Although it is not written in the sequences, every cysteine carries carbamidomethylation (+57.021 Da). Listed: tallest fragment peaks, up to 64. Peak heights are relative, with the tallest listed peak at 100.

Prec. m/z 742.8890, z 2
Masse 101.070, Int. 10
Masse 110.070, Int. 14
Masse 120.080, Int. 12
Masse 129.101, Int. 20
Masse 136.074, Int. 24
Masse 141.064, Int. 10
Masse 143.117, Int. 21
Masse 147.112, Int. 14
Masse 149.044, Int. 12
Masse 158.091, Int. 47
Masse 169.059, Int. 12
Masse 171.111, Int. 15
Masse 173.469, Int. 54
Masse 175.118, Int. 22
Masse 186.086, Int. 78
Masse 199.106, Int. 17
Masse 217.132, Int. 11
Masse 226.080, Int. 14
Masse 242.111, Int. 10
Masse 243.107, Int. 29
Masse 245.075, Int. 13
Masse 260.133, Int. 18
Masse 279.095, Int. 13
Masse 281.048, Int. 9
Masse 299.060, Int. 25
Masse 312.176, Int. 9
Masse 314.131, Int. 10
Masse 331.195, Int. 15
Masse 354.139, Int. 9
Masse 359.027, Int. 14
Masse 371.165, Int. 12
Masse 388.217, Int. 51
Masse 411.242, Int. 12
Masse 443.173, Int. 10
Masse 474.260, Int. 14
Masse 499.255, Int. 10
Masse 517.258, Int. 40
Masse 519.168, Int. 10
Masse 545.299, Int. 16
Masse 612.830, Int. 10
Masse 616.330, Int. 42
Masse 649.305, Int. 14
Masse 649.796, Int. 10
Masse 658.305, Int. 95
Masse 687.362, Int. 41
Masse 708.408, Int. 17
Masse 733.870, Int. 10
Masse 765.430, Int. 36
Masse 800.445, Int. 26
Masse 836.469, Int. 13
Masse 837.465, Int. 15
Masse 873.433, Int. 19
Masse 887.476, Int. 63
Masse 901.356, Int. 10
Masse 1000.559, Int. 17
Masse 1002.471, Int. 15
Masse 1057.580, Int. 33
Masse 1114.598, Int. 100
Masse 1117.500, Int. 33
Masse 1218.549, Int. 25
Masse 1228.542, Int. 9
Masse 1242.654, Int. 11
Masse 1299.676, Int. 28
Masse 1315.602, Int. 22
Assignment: NAGQGGLSLAVEGPSK 99%
Chemical formula: C62H105N19O23
Monoisotopic mass: 1483.7631 Da
Mass error: +0.3 ppm
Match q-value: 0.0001
Measured neutral mass: 1483.763 Da
Order not shown by the fragments: N1-A2, P14-S15
Marked peaks:
Masse 101.070, Int. 10 Imm-Q
Masse 110.070, Int. 14 unassigned
Masse 120.080, Int. 12 unassigned
Masse 129.101, Int. 20 y1-H2O
Masse 136.074, Int. 24 unassigned
Masse 141.064, Int. 10 unassigned
Masse 143.117, Int. 21 unassigned
Masse 147.112, Int. 14 y1
Masse 149.044, Int. 12 unassigned
Masse 158.091, Int. 47 a2
Masse 169.059, Int. 12 b2-NH3
Masse 171.111, Int. 15 unassigned
Masse 173.469, Int. 54 unassigned
Masse 175.118, Int. 22 unassigned
Masse 186.086, Int. 78 b2
Masse 199.106, Int. 17 unassigned
Masse 217.132, Int. 11 unassigned
Masse 226.080, Int. 14 b3-NH3
Masse 242.111, Int. 10 GPS internal
Masse 243.107, Int. 29 b3
Masse 245.075, Int. 13 unassigned
Masse 260.133, Int. 18 unassigned
Masse 279.095, Int. 13 unassigned
Masse 281.048, Int. 9 unassigned
Masse 299.060, Int. 25 unassigned
Masse 312.176, Int. 9 unassigned
Masse 314.131, Int. 10 unassigned
Masse 331.195, Int. 15 y3
Masse 354.139, Int. 9 b4-NH3
Masse 359.027, Int. 14 unassigned
Masse 371.165, Int. 12 b4
Masse 388.217, Int. 51 y4
Masse 411.242, Int. 12 unassigned
Masse 443.173, Int. 10 unassigned
Masse 474.260, Int. 14 unassigned
Masse 499.255, Int. 10 unassigned
Masse 517.258, Int. 40 y5
Masse 519.168, Int. 10 unassigned
Masse 545.299, Int. 16 unassigned
Masse 612.830, Int. 10 y13-H2O²⁺
Masse 616.330, Int. 42 y6
Masse 649.305, Int. 14 unassigned
Masse 649.796, Int. 10 unassigned
Masse 658.305, Int. 95 unassigned
Masse 687.362, Int. 41 y7
Masse 708.408, Int. 17 unassigned
Masse 733.870, Int. 10 unassigned
Masse 765.430, Int. 36 unassigned
Masse 800.445, Int. 26 y8
Masse 836.469, Int. 13 unassigned
Masse 837.465, Int. 15 unassigned
Masse 873.433, Int. 19 unassigned
Masse 887.476, Int. 63 y9
Masse 901.356, Int. 10 unassigned
Masse 1000.559, Int. 17 y10
Masse 1002.471, Int. 15 unassigned
Masse 1057.580, Int. 33 y11
Masse 1114.598, Int. 100 y12
Masse 1117.500, Int. 33 unassigned
Masse 1218.549, Int. 25 unassigned
Masse 1228.542, Int. 9 unassigned
Masse 1242.654, Int. 11 y13
Masse 1299.676, Int. 28 y14
Masse 1315.602, Int. 22 unassigned
Another precursor seems to contribute: GIPTDEEQAAGLER (2+), giving b2 171.111, y1 175.118, y4 474.260, y5 545.299, y8 873.433, y9 1002.471, y10 1117.500, y11 1218.549, y12 1315.602

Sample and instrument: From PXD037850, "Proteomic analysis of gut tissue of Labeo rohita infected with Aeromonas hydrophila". This one is from Labeo rohita. The sample: material: intestine tissue; treatment: vehicle (PBS injection); time: 48 hours post infection. Protease for the digest: trypsin. These are HCD spectra acquired on Orbitrap Fusion.